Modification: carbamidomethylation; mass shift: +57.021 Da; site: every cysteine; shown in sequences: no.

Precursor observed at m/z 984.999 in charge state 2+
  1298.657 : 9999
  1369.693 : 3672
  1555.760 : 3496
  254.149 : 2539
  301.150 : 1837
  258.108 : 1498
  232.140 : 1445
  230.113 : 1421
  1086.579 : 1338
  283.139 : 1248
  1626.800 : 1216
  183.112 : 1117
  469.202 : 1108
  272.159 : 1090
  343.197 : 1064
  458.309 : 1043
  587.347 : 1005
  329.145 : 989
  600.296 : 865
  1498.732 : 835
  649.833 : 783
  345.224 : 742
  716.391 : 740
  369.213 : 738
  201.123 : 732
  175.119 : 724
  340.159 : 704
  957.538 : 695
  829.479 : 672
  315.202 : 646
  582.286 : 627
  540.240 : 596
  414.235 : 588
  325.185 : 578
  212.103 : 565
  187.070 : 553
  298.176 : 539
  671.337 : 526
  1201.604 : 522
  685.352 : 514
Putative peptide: LSAAAGEAPDEQLEELLGR [0.99]
Chemical formula: C83H137N23O32
Calculated monoisotopic mass: 1967.9800 Da
From protein: Uncharacterized protein (D9Q98_009013, A0A9D4YTR0)
Location: 86-104
Neutral mass: 1967.983 Da
Ion assignments: y1 = 175.119; b2-H2O = 183.112; internal GE = 187.070; b2 = 201.123; internal SAA-H2O = 212.103; internal SAA = 230.113; y2 = 232.140; b3-H2O = 254.149; internal EQ = 258.108; b3 = 272.159; internal SAAA = 301.150; a4 = 315.202; b4-H2O = 325.185; internal AAGE = 329.145; b4 = 343.197; y3 = 345.224; b5 = 414.235; y4 = 458.309; b7-H2O = 582.286; y5 = 587.347; b7 = 600.296; y11^2+ = 649.833; b8 = 671.337; y12^2+ = 685.352; y6 = 716.391; y7 = 829.479; y8 = 957.538; y9 = 1086.579; y10 = 1201.604; y11 = 1298.657; y12 = 1369.693; y13 = 1498.732; y14 = 1555.760; y15 = 1626.800

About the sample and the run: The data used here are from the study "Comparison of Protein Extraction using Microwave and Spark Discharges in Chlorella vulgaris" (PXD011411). The sample originates from Chlorella vulgaris. The sample: material: whole cells; treatment: spark discharge; extract: pellet; time: directly processed. Digest: trypsin. Instrument: Q Exactive, HCD.